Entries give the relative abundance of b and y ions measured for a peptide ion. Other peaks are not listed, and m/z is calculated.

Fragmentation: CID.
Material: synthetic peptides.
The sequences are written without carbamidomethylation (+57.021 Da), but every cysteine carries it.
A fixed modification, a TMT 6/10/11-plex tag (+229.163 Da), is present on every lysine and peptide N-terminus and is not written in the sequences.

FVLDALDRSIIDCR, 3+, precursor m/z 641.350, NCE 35
1. 335.150|5200 y2
2. 377.239|200 b1
3. 460.243|800 y7++
4. 476.307|200 b2
5. 563.261|100 y4
6. 580.337|300 b8++
7. 589.391|200 b3
8. 609.817|2300 y10++
9. 667.330|100 y11++
10. 680.395|200 b10++
11. 704.418|2300 b4
12. 736.937|300 b11++
13. 763.377|200 y6
14. 775.455|200 b5
15. 794.451|10000 b12++
16. 874.466|100 b13++
17. 888.539|100 b6
18. 1003.566|500 b7

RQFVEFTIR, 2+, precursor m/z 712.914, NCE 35
1. 288.203|400 y2
2. 380.737|100 b4++
3. 386.271|2500 b1
4. 389.251|300 y3
5. 445.258|1200 b5++
6. 514.330|400 b2
7. 518.792|1000 b6++
8. 520.282|200 y8++
9. 536.319|10000 y4
10. 569.316|3301 b7++
11. 625.858|3301 b8++
12. 661.398|1200 b3
13. 665.362|700 y5
14. 760.467|1000 b4
15. 764.430|600 y6
16. 889.509|9102 b5
17. 911.499|1000 y7
18. 1036.578|600 b6
19. 1039.557|4399 y8
20. 1137.625|1400 b7
21. 1250.709|5000 b8

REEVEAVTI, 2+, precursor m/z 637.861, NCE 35
1. 233.150|1300 y2
2. 332.218|100 y3
3. 372.216|400 b4++
4. 386.271|300 b1
5. 436.737|5498 b5++
6. 472.256|8999 b6++
7. 515.314|500 b2
8. 521.790|10000 b7++
9. 572.314|8599 b8++
10. 644.357|500 b3
11. 743.425|500 b4
12. 872.468|1100 b5
13. 943.505|2800 b6
14. 1042.573|4600 b7
15. 1143.621|300 b8